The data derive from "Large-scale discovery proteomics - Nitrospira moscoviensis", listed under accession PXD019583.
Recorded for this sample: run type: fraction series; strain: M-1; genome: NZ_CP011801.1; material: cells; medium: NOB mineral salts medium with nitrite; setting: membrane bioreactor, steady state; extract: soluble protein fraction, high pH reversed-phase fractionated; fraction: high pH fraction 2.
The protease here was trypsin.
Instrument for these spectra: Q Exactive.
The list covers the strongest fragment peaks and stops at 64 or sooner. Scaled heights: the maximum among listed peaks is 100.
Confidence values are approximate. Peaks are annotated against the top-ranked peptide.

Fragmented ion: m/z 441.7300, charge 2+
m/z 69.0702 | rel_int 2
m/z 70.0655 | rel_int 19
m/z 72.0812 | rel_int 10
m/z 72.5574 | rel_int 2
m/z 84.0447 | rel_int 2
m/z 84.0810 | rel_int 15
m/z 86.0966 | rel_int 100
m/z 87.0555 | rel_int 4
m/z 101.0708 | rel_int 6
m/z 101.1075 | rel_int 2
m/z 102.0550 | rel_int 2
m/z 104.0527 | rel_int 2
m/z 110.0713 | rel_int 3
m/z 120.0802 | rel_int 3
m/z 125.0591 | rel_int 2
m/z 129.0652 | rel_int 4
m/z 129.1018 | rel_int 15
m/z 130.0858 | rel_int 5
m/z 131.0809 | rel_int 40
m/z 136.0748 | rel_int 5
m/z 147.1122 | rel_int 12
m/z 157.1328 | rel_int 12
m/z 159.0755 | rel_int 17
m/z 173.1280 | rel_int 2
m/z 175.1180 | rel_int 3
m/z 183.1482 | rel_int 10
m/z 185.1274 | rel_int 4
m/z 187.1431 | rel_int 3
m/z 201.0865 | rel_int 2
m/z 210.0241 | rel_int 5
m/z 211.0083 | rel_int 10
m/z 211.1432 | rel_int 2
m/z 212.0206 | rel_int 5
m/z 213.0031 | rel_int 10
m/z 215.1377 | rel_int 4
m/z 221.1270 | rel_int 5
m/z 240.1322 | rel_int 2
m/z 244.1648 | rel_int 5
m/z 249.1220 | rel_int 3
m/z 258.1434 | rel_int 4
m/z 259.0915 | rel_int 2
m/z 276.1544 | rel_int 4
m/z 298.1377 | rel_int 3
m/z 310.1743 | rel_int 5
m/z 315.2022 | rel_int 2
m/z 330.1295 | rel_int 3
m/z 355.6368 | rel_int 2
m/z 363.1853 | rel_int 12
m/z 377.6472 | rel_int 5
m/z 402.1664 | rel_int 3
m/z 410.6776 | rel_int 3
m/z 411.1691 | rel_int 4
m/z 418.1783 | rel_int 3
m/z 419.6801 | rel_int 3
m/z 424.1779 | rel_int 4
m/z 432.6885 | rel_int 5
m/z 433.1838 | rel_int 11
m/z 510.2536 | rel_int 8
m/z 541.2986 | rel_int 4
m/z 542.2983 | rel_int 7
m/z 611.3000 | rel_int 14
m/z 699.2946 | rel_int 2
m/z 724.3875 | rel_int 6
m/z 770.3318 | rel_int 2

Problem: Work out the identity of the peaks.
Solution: 86.0966 [imm(L/I)], 131.0809 [a2], 159.0755 [b2], 84.0810 [imm(K-NH3)], 129.1018 [y1-H2O], 611.3000 [y5], 157.1328 [AI-CO internal], 147.1122 [y1], 363.1853 [y3], 510.2536 [y4], 724.3875 [y6], 130.0858 [y1-NH3], 244.1648 [a3], 221.1270 [TF-CO internal], 258.1434 [y2-H2O], 185.1274 [AI internal], 215.1377 [IT internal], 276.1544 [y2], 120.0802 [imm(F)], 249.1220 [TF internal], 187.1431 [IT-CO internal], 102.0550 [imm(E)], 84.0447 [imm(E-H2O)], 101.1075 [imm(K)]

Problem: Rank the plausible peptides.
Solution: SAITFSEK
Estimated probability: 99%

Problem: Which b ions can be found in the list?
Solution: b2.

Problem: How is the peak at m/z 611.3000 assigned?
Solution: That's y5 at m/z 611.3000, in other words the last 5 residues (TFSEK), charge 1+.

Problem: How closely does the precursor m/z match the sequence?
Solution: That is an error of -4.5 ppm, since the calculated m/z is 441.7320.